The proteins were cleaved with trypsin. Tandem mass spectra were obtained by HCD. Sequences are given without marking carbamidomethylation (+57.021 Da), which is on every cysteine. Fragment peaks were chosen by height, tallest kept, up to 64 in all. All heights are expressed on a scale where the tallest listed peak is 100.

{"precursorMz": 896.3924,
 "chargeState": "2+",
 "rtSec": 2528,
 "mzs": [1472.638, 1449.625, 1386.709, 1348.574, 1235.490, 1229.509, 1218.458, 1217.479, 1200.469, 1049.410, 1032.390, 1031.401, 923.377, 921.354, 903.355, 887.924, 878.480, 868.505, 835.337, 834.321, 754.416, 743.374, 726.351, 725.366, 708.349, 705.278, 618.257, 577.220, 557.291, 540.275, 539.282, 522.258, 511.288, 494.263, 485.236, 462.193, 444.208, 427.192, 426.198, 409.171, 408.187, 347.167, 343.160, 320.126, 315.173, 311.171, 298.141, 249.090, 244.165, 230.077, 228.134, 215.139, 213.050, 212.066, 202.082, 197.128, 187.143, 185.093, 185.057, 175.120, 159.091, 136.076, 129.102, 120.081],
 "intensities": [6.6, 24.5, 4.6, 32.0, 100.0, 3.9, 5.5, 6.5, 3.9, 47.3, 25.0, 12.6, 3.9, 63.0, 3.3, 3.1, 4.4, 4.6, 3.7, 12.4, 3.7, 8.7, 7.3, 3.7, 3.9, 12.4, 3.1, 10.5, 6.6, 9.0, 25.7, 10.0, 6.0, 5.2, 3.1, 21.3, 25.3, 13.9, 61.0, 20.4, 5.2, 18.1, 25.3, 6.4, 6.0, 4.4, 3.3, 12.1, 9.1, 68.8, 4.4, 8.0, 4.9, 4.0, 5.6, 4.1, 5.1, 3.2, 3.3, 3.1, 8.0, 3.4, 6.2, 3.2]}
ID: DNLTLWQSEQDDRDG
ID confidence: 99%
Precursor error: -0.3 ppm
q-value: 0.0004
Specificity: one end was not made by the enzyme
Peak identities:
1235.490	y10+
230.077	b2+
921.354	y8+
426.198	b4-H2O+
1049.410	y9+
1348.574	y11+
539.282	b5-H2O+
444.208	b4+
343.160	b3+
1032.390	y9-NH3+
1449.625	y12+
462.193	y4+
347.167	y3+
1031.401	y9-H2O+
834.321	y7+
705.278	y6+
577.220	y5+
743.374	b6+
215.139	int LT
159.091	immonium W
726.351	b6-NH3+
557.291	b5+
1217.479	y10-H2O+
202.082	a2+
1218.458	y10-NH3+
187.143	int LT-CO
213.050	b2-NH3+
228.134	int NL
197.128	int LT-H2O
212.066	b2-H2O+
725.366	b6-H2O+